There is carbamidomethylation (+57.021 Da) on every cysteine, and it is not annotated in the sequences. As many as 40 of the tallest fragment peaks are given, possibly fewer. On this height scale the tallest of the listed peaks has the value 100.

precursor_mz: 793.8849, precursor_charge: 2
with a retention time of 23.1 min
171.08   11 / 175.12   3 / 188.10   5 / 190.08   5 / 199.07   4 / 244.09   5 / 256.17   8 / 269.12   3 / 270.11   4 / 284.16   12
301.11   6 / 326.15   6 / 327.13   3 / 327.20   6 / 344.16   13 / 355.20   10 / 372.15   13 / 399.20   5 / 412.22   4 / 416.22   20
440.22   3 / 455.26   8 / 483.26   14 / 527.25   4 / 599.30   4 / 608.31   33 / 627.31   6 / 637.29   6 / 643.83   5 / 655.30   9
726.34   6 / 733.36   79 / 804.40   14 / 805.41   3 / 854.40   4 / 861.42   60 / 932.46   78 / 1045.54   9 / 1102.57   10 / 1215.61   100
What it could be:
1. [Gln->pyro-Glu]-QTAEEIADCLGIQR, probability 0.80
Peaks accounted for:
y1+: 175.12
y7+: 861.42
y8+: 932.46
y9+: 1045.54
b7+: 726.34

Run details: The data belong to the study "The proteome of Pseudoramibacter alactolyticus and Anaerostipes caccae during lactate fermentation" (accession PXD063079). The study's record names Anaerostipes caccae and Pseudoramibacter alactolyticus. The sample: material: cells; time: mid-exponential phase. Proteolysis was carried out with trypsin. Spectra were recorded on Q Exactive using HCD fragmentation.